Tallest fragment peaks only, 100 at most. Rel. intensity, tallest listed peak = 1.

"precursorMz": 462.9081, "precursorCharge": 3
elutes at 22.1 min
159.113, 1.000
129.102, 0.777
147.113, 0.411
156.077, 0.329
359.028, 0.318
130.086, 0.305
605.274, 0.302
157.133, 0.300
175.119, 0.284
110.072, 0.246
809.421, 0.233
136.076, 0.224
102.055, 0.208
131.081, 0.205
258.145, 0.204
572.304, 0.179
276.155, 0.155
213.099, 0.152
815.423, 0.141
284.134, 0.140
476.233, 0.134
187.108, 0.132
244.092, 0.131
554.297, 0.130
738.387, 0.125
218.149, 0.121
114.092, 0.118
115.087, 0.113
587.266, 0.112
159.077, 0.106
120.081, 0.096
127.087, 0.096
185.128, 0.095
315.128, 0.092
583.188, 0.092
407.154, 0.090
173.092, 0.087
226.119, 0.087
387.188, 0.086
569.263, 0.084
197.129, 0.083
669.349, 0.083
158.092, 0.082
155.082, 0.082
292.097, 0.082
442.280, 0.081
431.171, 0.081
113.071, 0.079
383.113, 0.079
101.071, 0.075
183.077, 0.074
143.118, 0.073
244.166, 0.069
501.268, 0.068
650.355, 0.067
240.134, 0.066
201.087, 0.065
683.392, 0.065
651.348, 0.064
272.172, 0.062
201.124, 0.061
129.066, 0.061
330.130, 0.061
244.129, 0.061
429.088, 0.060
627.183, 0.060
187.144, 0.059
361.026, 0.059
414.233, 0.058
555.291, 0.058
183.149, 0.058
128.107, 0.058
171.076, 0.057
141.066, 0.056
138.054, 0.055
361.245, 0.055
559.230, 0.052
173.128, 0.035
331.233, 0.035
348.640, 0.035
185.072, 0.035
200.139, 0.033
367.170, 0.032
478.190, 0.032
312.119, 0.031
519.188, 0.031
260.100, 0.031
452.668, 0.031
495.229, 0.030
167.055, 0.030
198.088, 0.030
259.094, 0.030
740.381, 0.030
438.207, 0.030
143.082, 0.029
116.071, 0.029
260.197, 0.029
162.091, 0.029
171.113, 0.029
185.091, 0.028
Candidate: ASGLKDPIEAEEK
Confidence: confident, 99%
Elemental formula: C59H99N15O23 | Calculated monoisotopic mass: 1385.7038 Da | Intensity explained: 34% | Backbone bonds with an ion: 7 of 12 | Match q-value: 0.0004
Fragment matches: 102.055 = E immonium | 129.102 = y1-H2O | 130.086 = y1-NH3 | 131.081 = a2 | 141.066 = b2-H2O | 147.113 = y1 | 159.077 = b2 | 198.088 = b3-H2O | 258.145 = y2-H2O | 276.155 = y2 | 312.119 = int. EAE-H2O | 330.130 = int. EAE | 387.188 = y3-H2O | 414.233 = int. GLKD | 476.233 = y4 | 554.297 = b6-H2O | 572.304 = b6 | 587.266 = y5-H2O | 605.274 = y5 | 651.348 = b7-H2O | 669.349 = b7 | 815.423 = y7

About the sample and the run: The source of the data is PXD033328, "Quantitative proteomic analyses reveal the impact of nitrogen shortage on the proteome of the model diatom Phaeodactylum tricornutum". In terms of species, the sample is from Phaeodactylum tricornutum. 20 µg protein stacked in NuPAGE gel, in-gel trypsin digestion, tip-based strong cation exchange into 4 fractions, C18 desalting; nanoLC (Reprosil C18, 140 min gradient) on Q Exactive HF, data-dependent MS/MS. Sample conditions: strain: Pt1 CCMP2561; material: cells; time: 7 days. Proteins were subjected to digestion with trypsin. Spectra from Q Exactive HF, fragmentation method HCD.